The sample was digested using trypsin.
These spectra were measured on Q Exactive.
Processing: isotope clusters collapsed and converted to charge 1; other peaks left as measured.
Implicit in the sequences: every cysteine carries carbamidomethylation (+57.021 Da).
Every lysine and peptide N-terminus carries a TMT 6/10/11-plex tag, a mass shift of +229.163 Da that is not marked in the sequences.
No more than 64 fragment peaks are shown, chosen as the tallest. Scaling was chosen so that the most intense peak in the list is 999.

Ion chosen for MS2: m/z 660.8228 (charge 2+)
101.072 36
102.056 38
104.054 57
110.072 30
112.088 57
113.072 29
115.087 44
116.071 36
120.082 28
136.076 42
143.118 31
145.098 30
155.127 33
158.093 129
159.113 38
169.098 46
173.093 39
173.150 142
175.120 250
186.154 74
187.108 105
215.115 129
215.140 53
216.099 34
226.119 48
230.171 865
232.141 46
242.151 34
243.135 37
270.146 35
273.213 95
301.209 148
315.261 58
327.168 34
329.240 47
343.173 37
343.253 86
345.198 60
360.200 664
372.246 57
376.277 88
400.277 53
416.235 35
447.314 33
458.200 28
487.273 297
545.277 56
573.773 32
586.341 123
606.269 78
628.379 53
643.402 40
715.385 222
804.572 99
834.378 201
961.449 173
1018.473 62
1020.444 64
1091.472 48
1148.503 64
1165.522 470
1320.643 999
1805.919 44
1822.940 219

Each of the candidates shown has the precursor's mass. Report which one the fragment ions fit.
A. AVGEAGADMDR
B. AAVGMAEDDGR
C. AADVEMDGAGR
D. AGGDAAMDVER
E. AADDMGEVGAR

C, i.e. AADVEMDGAGR.

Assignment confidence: secure
Labelled peaks:
* 102.06 = Imm-E
* 104.05 = Imm-M
* 112.09 = Imm-R-NH3
* 158.09 = y1-NH3
* 175.12 = y1
* 215.12 = y2-NH3
* 230.17 = tag ion
* 232.14 = y2
* 273.21 = a1
* 301.21 = b1
* 343.17 = y4-NH3
* 360.20 = y4
* 372.25 = b2
* 458.20 = y5-NH3
* 487.27 = b3
* 586.34 = b4
* 606.27 = y6
* 715.39 = b5
* 834.38 = y8
* 961.45 = b7
* 1018.47 = b8
* 1020.44 = y10
* 1320.64 = prec